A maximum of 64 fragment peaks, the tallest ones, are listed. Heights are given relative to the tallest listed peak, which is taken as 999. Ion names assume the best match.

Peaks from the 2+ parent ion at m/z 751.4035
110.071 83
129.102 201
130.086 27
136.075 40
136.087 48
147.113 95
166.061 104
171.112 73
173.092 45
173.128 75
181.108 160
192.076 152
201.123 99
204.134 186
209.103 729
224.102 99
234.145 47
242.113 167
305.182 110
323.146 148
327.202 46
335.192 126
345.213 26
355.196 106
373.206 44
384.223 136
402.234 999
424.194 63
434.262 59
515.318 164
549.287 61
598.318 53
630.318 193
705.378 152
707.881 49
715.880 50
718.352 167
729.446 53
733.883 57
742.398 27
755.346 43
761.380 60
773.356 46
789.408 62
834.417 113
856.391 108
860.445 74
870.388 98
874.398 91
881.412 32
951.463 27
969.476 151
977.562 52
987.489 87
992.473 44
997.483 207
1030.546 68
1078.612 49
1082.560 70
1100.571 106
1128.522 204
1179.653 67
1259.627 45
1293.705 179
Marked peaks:
y1+ 147.11
y2+ 204.13
y3+ 305.18
y4+ 402.23
y5+ 515.32
y7+ 729.45
y9+ 977.56
y10+ 1078.61
y11+ 1179.65
y12+ 1293.71
y13++ 715.88
b2+ 209.10
b3+ 323.15
b4+ 424.19
b7+ 773.36
b8+ 874.40
b9+ 987.49
b10+ 1100.57
y1-H2O+ 129.10
y1-NH3+ 130.09
y4-H2O+ 384.22
b7-H2O+ 755.35
b8-H2O+ 856.39
b9-H2O+ 969.48
b10-H2O+ 1082.56
a2+ 181.11
prec-H2O++ 742.40
immonium H 110.07
Assignment: AHNTTTFTIIPTGK
P(correct): 99%
Mods: none; Molecular formula: C67H108N18O21; Intensity explained: 58%; Bond coverage: 12 of 13; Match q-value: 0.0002; Neutral mass: 1500.792 Da; Order not shown by the fragments: T6-F7

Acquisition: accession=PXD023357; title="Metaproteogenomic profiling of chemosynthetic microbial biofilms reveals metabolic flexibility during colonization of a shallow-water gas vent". Experimental condition: organism: microbial mat metagenome (Epsilon- and Gammaproteobacteria); material: filamentous microbial biofilm; setting: shallow-water marine gas vent, about 3 m depth; extract: total protein, Laemmli buffer and urea, in-gel trypsin digest; method: label-free nanoLC-MS/MS, C18, Q Exactive HF, data-dependent acquisition. The peptides come from proteins digested with trypsin.